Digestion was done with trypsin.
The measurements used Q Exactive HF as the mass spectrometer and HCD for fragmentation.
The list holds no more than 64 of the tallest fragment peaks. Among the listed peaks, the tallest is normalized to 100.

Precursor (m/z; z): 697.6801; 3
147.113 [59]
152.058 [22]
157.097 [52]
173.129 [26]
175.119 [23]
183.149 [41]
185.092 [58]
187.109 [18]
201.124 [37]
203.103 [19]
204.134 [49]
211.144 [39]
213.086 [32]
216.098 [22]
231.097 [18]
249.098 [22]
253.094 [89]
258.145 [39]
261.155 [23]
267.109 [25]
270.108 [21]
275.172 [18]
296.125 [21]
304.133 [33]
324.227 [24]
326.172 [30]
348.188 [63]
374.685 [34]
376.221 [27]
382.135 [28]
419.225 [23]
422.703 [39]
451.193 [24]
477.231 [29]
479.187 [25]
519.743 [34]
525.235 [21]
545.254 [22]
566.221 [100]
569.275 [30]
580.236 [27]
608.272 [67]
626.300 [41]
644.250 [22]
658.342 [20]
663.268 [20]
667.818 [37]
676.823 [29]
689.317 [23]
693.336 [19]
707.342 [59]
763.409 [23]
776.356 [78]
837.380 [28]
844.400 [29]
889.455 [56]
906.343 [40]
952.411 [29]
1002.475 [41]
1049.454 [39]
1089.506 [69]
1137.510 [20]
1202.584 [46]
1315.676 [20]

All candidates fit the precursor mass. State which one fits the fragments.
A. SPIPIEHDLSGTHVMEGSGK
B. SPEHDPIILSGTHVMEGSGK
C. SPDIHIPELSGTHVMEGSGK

Best fit: B
Count the b and y ions that match: 14 for A, 20 for B and 14 for C.

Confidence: 0.99
Peak annotations:
mz,ion
147.113,y1
204.134,y2
348.188,y4
477.231,y5
608.272,y6
707.342,y7
844.400,y8
422.703,y8²⁺
1002.475,y10
1089.506,y11
545.254,y11²⁺
1202.584,y12
1315.676,y13
658.342,y13²⁺
763.409,y15²⁺
185.092,b2
451.193,b4
566.221,b5
663.268,b6
776.356,b7
187.109,y2-NH3
296.125,b3-H2O
157.097,a2
173.129,internal LS-CO
183.149,internal PI-CO
201.124,internal LS
211.144,internal PI
213.086,internal DP
249.098,internal EH-H2O
253.094,internal HD
258.145,internal LSG
267.109,internal EH
324.227,internal PII
326.172,internal DPI
382.135,internal EHD
479.187,internal PEHD